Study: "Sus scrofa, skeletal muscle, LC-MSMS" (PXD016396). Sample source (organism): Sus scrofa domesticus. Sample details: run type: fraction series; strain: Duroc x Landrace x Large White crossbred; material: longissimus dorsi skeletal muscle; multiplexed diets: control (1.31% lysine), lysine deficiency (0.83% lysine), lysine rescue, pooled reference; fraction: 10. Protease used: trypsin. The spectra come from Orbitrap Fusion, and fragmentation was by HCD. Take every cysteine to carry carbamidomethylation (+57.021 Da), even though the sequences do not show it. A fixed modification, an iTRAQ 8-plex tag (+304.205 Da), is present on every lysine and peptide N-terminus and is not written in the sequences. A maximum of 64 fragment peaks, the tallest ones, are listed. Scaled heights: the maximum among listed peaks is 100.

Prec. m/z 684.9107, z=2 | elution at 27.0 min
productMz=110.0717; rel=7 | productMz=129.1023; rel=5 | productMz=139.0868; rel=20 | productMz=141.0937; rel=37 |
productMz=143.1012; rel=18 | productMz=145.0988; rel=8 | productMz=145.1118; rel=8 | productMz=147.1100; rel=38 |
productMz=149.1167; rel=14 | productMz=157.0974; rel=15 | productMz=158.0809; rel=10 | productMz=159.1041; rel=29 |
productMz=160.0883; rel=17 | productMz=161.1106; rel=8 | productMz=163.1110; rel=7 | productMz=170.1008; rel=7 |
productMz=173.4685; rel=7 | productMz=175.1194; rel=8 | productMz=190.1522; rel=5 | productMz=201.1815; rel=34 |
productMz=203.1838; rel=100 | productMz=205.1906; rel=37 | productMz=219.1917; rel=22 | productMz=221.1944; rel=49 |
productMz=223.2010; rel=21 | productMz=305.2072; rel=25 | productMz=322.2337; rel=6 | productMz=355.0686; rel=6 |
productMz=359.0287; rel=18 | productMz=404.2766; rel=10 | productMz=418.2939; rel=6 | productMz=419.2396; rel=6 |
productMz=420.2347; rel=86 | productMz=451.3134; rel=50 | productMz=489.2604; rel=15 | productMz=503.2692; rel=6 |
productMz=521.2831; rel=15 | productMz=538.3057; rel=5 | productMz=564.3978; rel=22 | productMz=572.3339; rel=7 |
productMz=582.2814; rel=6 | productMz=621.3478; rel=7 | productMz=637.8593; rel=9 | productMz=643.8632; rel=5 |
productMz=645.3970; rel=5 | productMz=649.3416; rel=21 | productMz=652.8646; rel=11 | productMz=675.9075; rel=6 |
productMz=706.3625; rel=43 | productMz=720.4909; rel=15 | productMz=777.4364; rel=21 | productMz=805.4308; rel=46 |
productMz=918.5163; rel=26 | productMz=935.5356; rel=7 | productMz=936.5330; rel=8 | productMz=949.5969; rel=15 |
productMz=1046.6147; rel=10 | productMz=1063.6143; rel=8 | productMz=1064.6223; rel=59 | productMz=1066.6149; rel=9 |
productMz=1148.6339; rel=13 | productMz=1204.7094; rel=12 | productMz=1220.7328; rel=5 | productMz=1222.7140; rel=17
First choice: N[Deamidated]TQGVLK (confidence 0.99)
Modified residues: deamidation on N1
Monoisotopic mass: 1367.8234 Da
Precursor error: -12.1 ppm
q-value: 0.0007
Neutral mass: 1367.807 Da
Fragment ions: 420.2347 -> b1+, 451.3134 -> y1+, 503.2692 -> b2-H2O+, 521.2831 -> b2+, 564.3978 -> y2+, 621.3478 -> a3+, 649.3416 -> b3+, 675.9075 -> p-H2O++, 706.3625 -> b4+, 720.4909 -> y4+, 777.4364 -> a5+, 805.4308 -> b5+, 918.5163 -> b6+, 949.5969 -> y6+